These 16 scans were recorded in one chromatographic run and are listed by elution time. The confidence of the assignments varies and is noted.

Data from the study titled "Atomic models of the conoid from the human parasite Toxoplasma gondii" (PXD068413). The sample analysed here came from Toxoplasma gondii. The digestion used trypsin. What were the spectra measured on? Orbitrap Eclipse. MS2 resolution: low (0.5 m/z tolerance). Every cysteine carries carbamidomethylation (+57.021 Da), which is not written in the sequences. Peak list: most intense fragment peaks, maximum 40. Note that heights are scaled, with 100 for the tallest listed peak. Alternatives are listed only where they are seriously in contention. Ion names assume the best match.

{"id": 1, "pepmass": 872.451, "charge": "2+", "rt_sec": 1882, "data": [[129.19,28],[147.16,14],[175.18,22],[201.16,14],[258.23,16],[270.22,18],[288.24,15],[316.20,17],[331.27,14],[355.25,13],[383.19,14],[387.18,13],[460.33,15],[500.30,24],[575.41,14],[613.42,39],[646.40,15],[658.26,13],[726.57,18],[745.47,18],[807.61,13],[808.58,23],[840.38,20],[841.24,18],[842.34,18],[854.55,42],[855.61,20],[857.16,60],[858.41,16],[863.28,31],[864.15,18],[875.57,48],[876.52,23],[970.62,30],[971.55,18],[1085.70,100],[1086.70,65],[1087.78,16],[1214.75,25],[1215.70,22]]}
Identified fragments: 1085.70 y10 | 1086.70 y10 M+1 | 875.57 y8 | 863.28 prec-H2O²⁺ | 1214.75 y11 | 876.52 y8 M+1 | 1215.70 y11 M+1 | 175.18 y1 | 270.22 b3-H2O | 288.24 b3 | 201.16 b2 | 383.19 b4-H2O | 807.61 y15²⁺ | 658.26 b6
Best match: EASLQEPLPTASESKR isolated at M+1
Confidence in the match: probable
Other candidates: none
Explained intensity: 43%; Cleavages seen: 7 of 15; Protein match: Serine/threonine-protein phosphatase (TGME49_290170, S8GHS2); Location: 529-544; Organism: Toxoplasma gondii

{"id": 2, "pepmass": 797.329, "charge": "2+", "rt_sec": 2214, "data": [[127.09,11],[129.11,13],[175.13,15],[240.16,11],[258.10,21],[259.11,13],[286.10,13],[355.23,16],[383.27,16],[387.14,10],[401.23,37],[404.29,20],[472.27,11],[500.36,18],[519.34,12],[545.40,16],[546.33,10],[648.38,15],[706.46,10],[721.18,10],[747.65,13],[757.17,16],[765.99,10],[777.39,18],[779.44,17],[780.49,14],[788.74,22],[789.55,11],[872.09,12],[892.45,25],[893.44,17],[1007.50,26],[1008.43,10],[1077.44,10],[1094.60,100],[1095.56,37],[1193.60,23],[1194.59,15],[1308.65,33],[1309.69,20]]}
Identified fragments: 1094.60 y9 | 1095.56 y9 M+1 | 401.23 b4 | 1308.65 y11 | 1007.50 y8 | 892.45 y7 | 1193.60 y10 | 788.74 prec-H2O²⁺ | 258.10 a3 | 404.29 y3 | 1309.69 y11 M+1 | 777.39 y6 | 500.36 b5 | 893.44 y7 M+1 | 383.27 b4-H2O | 1194.59 y10 M+1 | 648.38 y5 | 175.13 y1 | 286.10 b3 | 519.34 y4 | 472.27 a5 | 1077.44 y9-NH3 | 1008.43 y8 M+1
Best match: N(deam)GIDVSDDEEDTQR
Confidence in the match: probable
Other candidates: none
Explained intensity: 71%; Cleavages seen: 10 of 13; Protein match: COPI associated protein (TGME49_267300, A0A125YXB7); Location: 230-243; Organism: Toxoplasma gondii

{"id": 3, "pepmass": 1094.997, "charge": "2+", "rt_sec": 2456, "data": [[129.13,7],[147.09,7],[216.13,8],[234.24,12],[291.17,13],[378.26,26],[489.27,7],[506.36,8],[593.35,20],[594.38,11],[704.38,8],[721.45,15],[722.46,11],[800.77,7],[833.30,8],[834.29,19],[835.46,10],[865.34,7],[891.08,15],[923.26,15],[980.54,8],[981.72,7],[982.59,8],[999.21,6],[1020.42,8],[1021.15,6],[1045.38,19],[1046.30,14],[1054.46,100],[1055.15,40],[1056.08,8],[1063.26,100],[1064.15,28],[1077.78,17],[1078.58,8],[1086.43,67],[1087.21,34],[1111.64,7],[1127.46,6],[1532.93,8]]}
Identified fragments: 1086.43 prec-NH3²⁺ | 378.26 y4 | 593.35 y6 | 834.29 y8 | 721.45 y7 | 291.17 y3 | 234.24 y2 | 835.46 y8 M+1 | 506.36 y5 | 216.13 y2-H2O | 704.38 y7-NH3 | 147.09 y1 | 800.77 y14²⁺ | 129.13 y1-H2O | 489.27 y5-NH3
Best match: QTDDEM(ox)RSVEFLQSQSGSK isolated at M+1
Confidence in the match: secure
Other candidates: none
Explained intensity: 32%; Cleavages seen: 9 of 18; Protein match: Uncharacterized protein (TGME49_252630, A0A125YXK6); Location: 76-94; Organism: Toxoplasma gondii

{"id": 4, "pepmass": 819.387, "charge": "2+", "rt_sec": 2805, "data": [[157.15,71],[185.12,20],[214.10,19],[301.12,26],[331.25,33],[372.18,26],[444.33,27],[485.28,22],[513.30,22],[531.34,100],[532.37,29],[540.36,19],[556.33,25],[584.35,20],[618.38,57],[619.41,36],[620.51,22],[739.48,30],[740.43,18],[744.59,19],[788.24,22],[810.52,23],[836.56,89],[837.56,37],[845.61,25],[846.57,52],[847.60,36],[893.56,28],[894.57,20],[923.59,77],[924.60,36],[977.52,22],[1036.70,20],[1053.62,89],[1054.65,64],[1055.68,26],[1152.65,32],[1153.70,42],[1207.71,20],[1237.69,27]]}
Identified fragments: 531.34 y5 | 1053.62 y9 | 157.15 a2 | 1054.65 y9 M+1 | 618.38 y6 | 1152.65 y10 | 532.37 y5 M+1 | 893.56 y8 | 556.33 a6 | 513.30 y5-H2O | 485.28 b5 | 584.35 b6 | 894.57 y8 M+1 | 185.12 b2 | 214.10 a3
Best match: AIGDQVCFQSPGTEK isolated at M+1
Confidence in the match: probable
Other candidates: none
Explained intensity: 43%; Cleavages seen: 6 of 14; Protein match: sphingolipid 4-desaturase (TGME49_237200, S8EW61); Location: 2-16; Organism: Toxoplasma gondii

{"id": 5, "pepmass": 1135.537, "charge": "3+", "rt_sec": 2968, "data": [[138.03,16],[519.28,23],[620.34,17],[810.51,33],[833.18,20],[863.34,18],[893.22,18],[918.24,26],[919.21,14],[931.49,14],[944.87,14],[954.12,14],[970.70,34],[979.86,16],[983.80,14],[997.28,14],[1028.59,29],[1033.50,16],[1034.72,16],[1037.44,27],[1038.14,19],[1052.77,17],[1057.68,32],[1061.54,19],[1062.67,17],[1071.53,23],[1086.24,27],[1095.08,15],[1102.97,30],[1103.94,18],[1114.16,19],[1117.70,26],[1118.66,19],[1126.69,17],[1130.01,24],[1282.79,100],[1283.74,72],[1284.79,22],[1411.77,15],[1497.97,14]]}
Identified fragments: 1282.79 y13 | 1283.74 y13 M+1 | 970.70 y9 | 810.51 b15²⁺ | 1057.68 y10 | 918.24 b18²⁺ | 519.28 y5 | 1033.50 b9 | 1411.77 b13 | 997.28 b20²⁺ | 1497.97 y15
Best match: SQGGQQYFHGAYSHASGAASQPGASPLLQGGTER isolated at M+2
Confidence in the match: probable
Other candidates: none
Explained intensity: 40%; Cleavages seen: 10 of 33; Protein match: Uncharacterized protein (TGME49_313270, S8G2W7); Location: 1258-1291; Organism: Toxoplasma gondii

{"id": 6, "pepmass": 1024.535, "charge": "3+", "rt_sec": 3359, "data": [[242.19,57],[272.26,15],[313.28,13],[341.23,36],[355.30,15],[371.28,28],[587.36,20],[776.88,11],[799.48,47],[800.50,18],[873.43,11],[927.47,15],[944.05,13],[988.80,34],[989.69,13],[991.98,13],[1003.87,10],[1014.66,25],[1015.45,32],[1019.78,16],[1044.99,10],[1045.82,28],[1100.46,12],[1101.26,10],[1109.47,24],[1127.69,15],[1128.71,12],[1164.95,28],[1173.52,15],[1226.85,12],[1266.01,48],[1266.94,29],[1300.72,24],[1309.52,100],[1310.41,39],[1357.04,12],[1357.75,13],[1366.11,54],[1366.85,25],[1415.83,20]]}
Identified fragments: 1309.52 y24²⁺ | 242.19 b3 | 1366.11 y25²⁺ | 1266.01 y23²⁺ | 799.48 y7 | 341.23 b4 | 988.80 y18²⁺ | 371.28 y3 | 1014.66 y9 | 1109.47 y20²⁺ | 587.36 y5 | 800.50 y7 M+1 | 1127.69 y10 | 1173.52 y21²⁺ | 927.47 y8 | 272.26 y2 | 313.28 a4 | 944.05 y26³⁺ | 1128.71 y10 M+1 | 1226.85 y11 | 873.43 y24³⁺ | 1044.99 y19²⁺
Best match: AAVVLSGQQQLGTCSTDKVLSKPDTDVPR isolated at M+1
Confidence in the match: favoured
Other candidates: AAVVLSGQQQ(deam)LGTCSTDKVLSKPDTDVPR (outside chance); AAVVLSGQQ(deam)QLGTCSTDKVLSKPDTDVPR (outside chance)
The extra dalton could be deamidation or an isotope peak.
Protein match: Uncharacterized protein (TGME49_255160, S8F0C2); Location: 423-451; Organism: Toxoplasma gondii

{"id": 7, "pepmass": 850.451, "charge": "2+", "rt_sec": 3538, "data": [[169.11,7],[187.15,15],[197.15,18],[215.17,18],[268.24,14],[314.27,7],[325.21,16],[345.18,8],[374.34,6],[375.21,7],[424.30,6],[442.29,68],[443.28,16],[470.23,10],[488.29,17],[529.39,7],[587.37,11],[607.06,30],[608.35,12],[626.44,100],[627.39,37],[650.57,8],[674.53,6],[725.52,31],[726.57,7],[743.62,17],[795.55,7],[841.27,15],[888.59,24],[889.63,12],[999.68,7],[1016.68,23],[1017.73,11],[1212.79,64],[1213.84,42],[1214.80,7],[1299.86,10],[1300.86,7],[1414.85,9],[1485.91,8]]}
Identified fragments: 626.44 y6 | 442.29 y4 | 1212.79 y11 | 1213.84 y11 M+1 | 627.39 y6 M+1 | 725.52 y7 | 607.06 y11²⁺ | 888.59 y8 | 1016.68 y9 | 215.17 b2 | 197.15 b2-H2O | 488.29 b5 | 743.62 y14²⁺ | 443.28 y4 M+1 | 187.15 a2 | 268.24 b3-H2O | 608.35 y6-H2O | 889.63 y8 M+1 | 1017.73 y9 M+1 | 470.23 b5-H2O | 1299.86 y12 | 1414.85 y13 | 1485.91 y14 | 650.57 y12²⁺ | 345.18 y3 | 999.68 y9-NH3 | 1300.86 y12 M+1 | 529.39 y5 | 795.55 b8-NH3 | 726.57 y7 M+1 | 424.30 y4-H2O
Best match: ITAN(deam)SPVQYVPSPPTK
Confidence in the match: probable
Other candidates: none
Explained intensity: 89%; Cleavages seen: 11 of 15; Protein match: Ubiquinol-cytochrome c reductase (TGME49_288750, A0A125YYJ5); Location: 19-34; Organism: Toxoplasma gondii

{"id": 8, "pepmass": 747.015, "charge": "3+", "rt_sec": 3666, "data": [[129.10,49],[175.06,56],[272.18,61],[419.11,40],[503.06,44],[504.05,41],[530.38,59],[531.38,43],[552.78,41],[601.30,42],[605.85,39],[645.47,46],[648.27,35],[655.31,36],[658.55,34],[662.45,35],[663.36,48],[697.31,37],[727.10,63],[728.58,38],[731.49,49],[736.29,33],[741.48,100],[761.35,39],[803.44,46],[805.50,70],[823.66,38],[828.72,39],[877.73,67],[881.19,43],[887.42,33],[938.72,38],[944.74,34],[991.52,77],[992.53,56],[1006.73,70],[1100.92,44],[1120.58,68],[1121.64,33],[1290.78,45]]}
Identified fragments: 991.52 y9 | 1120.58 y10 | 530.38 y4 | 992.53 y9 M+1 | 175.06 y1 | 645.47 y5 | 803.44 y7 | 1290.78 y12 | 655.31 y18³⁺ | 662.45 b5 | 1121.64 y10 M+1
Best match: QM(ox)CLLSAQGLESTGTDAHFR isolated at M+1
Confidence in the match: probable
Other candidates: none
Explained intensity: 29%; Cleavages seen: 9 of 19; Protein match: Pumilio-family RNA binding repeat-containing protein (TGME49_260600, S8F7J5); Location: 1014-1033; Organism: Toxoplasma gondii

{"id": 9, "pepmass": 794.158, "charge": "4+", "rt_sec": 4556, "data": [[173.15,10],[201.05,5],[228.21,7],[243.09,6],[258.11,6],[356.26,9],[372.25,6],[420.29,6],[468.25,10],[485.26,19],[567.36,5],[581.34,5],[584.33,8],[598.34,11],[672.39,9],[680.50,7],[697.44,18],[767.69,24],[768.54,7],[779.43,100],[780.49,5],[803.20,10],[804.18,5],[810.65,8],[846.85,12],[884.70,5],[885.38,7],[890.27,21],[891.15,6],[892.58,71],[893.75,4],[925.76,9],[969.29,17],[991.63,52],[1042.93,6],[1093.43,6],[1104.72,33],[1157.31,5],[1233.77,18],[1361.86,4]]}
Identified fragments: 991.63 y28³⁺ | 767.69 y14²⁺ | 890.27 y17²⁺ | 969.29 y19²⁺ | 846.85 y16²⁺ | 173.15 a2 | 803.20 y15²⁺ | 925.76 y18²⁺ | 1093.43 y21²⁺ | 1042.93 y20²⁺ | 884.70 y25³⁺ | 1157.31 y22²⁺ | 201.05 b2
Best match: SIYGTPQIQTFSASSAGTQAYIRPLGQSSR isolated at M+1
Confidence in the match: probable
Other candidates: none
Explained intensity: 31%; Cleavages seen: 11 of 29; Protein match: Alveolin domain containing intermediate filament IMC15 (ALV5, A0A125YIK3); Location: 156-185; Organism: Toxoplasma gondii

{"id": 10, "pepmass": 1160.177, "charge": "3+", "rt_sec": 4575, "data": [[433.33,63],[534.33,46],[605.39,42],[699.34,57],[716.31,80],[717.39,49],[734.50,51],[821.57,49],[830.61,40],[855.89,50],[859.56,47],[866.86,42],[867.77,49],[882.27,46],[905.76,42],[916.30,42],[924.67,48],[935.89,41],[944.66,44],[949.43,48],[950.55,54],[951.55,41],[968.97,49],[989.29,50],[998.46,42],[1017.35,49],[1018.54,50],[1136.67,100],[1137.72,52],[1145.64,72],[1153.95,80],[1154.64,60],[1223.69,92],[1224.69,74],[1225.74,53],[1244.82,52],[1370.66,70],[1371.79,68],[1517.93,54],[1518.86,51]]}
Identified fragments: 1136.67 y11 | 1223.69 y12 | 716.31 b8 | 1224.69 y12 M+1 | 1370.66 y13 | 1371.79 y13 M+1 | 433.33 y4 | 1517.93 y14 | 950.55 y9 | 1137.72 y11 M+1 | 1518.86 y14 M+1 | 734.50 y7 | 821.57 y8 | 717.39 b8 M+1 | 534.33 y5 | 605.39 y6 | 866.86 b19²⁺ | 951.55 y9 M+1
Best match: SGNDEAAAPASSLSTGGEEEVFFSGEESEATSQAK isolated at M+2
Confidence in the match: probable
Other candidates: none
Explained intensity: 49%; Cleavages seen: 12 of 34; Protein match: Tyrosine kinase-like (TKL) protein (TGME49_301270, A0A125YK18); Location: 3020-3054; Organism: Toxoplasma gondii

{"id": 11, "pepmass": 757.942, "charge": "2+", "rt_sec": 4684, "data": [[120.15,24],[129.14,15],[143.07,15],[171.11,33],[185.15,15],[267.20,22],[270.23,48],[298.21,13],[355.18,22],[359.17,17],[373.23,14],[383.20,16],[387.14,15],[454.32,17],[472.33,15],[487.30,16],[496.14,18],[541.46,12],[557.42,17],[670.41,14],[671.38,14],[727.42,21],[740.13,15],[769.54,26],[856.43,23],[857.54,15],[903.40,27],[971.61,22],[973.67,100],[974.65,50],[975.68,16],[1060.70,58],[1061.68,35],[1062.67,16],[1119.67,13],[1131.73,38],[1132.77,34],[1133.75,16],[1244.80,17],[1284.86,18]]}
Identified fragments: 973.67 y8 | 1060.70 y9 | 974.65 y8 M+1 | 270.23 b3 | 1131.73 y10 | 1061.68 y9 M+1 | 1132.77 y10 M+1 | 171.11 b2 | 355.18 y3-H2O or a4 | 454.32 b5 | 557.42 y10-H2O²⁺ | 1244.80 y11 | 487.30 y8²⁺ | 383.20 b4 | 143.07 a2 | 373.23 y3 | 541.46 b6
Best match: AVVLASPYLNLPTR isolated at M+1
Confidence in the match: probable
Other candidates: none
Explained intensity: 57%; Cleavages seen: 6 of 13; Protein match: CDP-diacylglycerol--glycerol-3-phosphate 3-phosphatidyltransferase (TGME49_246530, S8G043); Location: 661-674; Organism: Toxoplasma gondii

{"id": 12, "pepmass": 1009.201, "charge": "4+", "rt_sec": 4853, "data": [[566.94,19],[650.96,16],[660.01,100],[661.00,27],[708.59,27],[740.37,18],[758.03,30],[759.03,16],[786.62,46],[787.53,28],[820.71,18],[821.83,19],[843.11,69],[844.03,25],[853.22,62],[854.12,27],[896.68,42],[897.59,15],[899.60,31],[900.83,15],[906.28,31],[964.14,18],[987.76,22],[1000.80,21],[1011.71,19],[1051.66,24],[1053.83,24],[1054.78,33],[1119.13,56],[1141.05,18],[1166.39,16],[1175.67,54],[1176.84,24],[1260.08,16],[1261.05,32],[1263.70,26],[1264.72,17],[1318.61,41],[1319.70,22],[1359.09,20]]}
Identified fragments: 660.01 b12²⁺ | 843.11 b16²⁺ | 853.22 y15²⁺ | 786.62 b15²⁺ | 896.68 y16²⁺ | 1318.61 b12 | 899.60 b17²⁺ | 758.03 b14²⁺ | 708.59 b13²⁺ | 1263.70 y11 | 1051.66 y9 | 1319.70 b12 M+1 | 566.94 b10²⁺ | 821.83 y22³⁺ | 964.14 b18²⁺ | 1264.72 y11 M+1 | 1260.08 y23²⁺ | 1166.39 y10 or y21-H2O²⁺
Best match: KTCGAHSDCDADPVGLLESDLSPESQPDPFHAGM(ox)TFK isolated at M+1
Confidence in the match: probable
Other candidates: none
Explained intensity: 53%; Cleavages seen: 12 of 36; Protein match: Uncharacterized protein (TGME49_315510, A0A125YVR2); Location: 348-384; Organism: Toxoplasma gondii

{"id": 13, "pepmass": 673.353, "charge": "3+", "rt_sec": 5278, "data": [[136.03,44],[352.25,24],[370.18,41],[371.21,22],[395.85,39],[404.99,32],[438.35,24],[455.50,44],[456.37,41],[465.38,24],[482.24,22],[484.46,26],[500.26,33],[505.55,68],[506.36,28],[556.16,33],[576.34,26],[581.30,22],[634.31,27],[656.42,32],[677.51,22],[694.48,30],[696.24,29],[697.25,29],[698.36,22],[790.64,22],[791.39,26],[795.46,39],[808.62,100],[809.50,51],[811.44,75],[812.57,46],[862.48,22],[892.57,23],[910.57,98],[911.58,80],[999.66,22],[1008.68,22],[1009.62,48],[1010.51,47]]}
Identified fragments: 808.62 y7 | 910.57 b8 | 811.44 b7 | 505.55 b9²⁺ | 809.50 y7 M+1 | 1009.62 b9 | 812.57 b7 M+1 | 136.03 imm Y | 455.50 y8²⁺ | 370.18 y3 | 404.99 y7²⁺ | 352.25 y3-H2O | 465.38 y4-H2O | 892.57 b8-H2O or y8-NH3 | 1008.68 y9 | 790.64 y7-H2O
Best match: DPHNPSYVVVTPDILHTL isolated at M+1
Confidence in the match: probable
Other candidates: none
Explained intensity: 51%; Cleavages seen: 6 of 17; Protein match: Transmembrane protein (TGME49_294980, A0A125YGY3); Location: 253-270; Organism: Toxoplasma gondii

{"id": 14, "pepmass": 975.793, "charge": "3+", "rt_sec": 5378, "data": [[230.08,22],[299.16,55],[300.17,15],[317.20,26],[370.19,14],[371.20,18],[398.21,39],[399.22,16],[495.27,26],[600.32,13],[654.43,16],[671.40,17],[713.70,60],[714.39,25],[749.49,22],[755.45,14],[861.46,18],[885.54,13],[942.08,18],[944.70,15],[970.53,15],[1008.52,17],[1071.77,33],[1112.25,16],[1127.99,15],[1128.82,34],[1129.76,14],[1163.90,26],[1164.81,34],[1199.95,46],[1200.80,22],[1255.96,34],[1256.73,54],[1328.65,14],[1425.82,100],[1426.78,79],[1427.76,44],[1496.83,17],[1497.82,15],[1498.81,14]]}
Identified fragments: 1425.82 y13 | 1426.78 y13 M+1 | 713.70 y13²⁺ | 299.16 b3-H2O | 398.21 b4-H2O | 1255.96 y23²⁺ | 1071.77 y19²⁺ | 1163.90 y21²⁺ | 495.27 y4 | 317.20 b3 | 230.08 b2 | 1496.83 y14 | 671.40 b7 | 654.43 b7-NH3 | 1127.99 y20²⁺ | 1497.82 y14 M+1 | 755.45 y6 | 1328.65 y12 | 600.32 b6 | 885.54 y16²⁺ or a9
Best match: NN(deam)SVLAALEDQCLAPGGSDEKFLSTCK
Confidence in the match: favoured
Other candidates: N(deam)NSVLAALEDQCLAPGGSDEKFLSTCK (outside chance)
Same sequence; the site is what is uncertain.
Protein match: Myosin-A (O00934); Location: 537-563; Organism: Toxoplasma gondii

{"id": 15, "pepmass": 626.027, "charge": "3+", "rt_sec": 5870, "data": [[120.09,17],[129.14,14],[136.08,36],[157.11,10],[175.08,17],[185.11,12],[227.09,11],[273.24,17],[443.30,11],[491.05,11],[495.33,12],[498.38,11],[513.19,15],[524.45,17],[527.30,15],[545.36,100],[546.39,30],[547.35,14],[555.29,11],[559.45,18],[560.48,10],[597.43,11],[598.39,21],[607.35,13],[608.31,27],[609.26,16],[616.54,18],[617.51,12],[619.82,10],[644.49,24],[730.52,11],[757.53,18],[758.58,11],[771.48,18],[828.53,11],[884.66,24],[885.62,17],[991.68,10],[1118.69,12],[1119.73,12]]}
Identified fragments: 545.36 y5 | 136.08 imm Y | 546.39 y5 M+1 | 884.66 b8 | 644.49 y6 | 757.53 y7 | 771.48 b7 | 616.54 b11²⁺ | 175.08 y1 | 273.24 y5²⁺ | 524.45 b9²⁺ | 885.62 b8 M+1 | 527.30 y5-H2O | 1118.69 b10 | 828.53 y8 | 758.58 y7 M+1 | 619.82 prec-H2O³⁺ | 991.68 y9 | 157.11 y1-H2O
Best match: SEKLEALLYALVPSVSR isolated at M+1
Confidence in the match: secure
Other candidates: none
Explained intensity: 59%; Cleavages seen: 7 of 16; Protein match: Transmembrane protein (TGME49_213610, S8F907); Location: 399-415; Organism: Toxoplasma gondii

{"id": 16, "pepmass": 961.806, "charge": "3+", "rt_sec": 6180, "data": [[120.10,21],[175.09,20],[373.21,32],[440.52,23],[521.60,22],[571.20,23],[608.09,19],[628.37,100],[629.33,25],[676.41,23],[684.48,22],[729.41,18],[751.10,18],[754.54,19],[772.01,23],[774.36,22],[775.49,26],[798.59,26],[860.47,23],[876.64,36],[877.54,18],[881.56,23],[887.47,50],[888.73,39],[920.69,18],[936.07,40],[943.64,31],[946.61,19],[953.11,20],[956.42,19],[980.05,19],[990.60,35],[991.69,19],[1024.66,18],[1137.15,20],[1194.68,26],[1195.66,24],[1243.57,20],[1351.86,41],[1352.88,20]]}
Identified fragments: 628.37 y6 | 887.47 b9 | 876.64 y8 | 990.60 y9 | 373.21 y3 | 798.59 y15-H2O²⁺ | 775.49 y7 | 1194.68 y11 | 629.33 y6 M+1 | 1195.66 y11 M+1 | 676.41 b7 | 120.10 imm F | 175.09 y1 | 991.69 y9 M+1 | 877.54 y8 M+1
Best match: FPFLGGGPNPGVESQGFGFNTFPGTPTR isolated at M+1
Confidence in the match: probable
Other candidates: none
Explained intensity: 45%; Cleavages seen: 9 of 27; Protein match: Uncharacterized protein (TGME49_280590, A0A125YM71); Location: 716-743; Organism: Toxoplasma gondii